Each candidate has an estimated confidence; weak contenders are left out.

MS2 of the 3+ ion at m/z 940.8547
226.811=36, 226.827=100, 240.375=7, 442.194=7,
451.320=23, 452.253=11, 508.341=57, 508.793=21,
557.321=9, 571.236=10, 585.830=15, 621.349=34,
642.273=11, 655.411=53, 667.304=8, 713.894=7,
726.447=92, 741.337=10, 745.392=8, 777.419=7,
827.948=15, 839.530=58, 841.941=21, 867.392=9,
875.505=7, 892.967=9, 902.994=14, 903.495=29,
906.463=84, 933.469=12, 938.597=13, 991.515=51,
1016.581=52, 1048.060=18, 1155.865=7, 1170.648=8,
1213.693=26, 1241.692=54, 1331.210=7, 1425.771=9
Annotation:
mz,ion
451.320,y1 +K(tmtpro)
508.341,y2 +G
655.411,y3 +F
726.447,y4 +A
839.530,y5 +I
938.597,y6 +V
902.994,y15^2
903.495,b5
452.253,b5^2
1016.581,b6 +L
508.793,b6^2
557.321,b7^2 +P
1170.648,b8 +G
585.830,b8^2
1241.692,b9 +A
621.349,b9^2
1425.771,b11 +PS
777.419,b12^2 +Q
841.941,b13^2 +E
906.463,b14^2 +E
991.515,b16^2 +AV
1048.060,b17^2 +I
933.469,b15-NH3^2
875.505,a5
1213.693,a9
442.194,int. PSQE
571.236,int. PSQEE
642.273,int. PSQEEA
Best candidate: (tmtpro)-RQANELPGAPSQEEAVIAFGK(tmtpro)
Confidence: 99%
Runners-up: nothing close
PTMs: a TMTpro tag on the N-terminus and a TMTpro tag on K21
Calculated monoisotopic mass: 2819.5427 Da
Intensity explained: 78%
Cleavages seen: 15 of 20
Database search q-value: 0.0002
Order taken from the database: R1-E5, P10-S11

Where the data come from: The enzyme used for digestion was trypsin. Instrument | Orbitrap Fusion Lumos.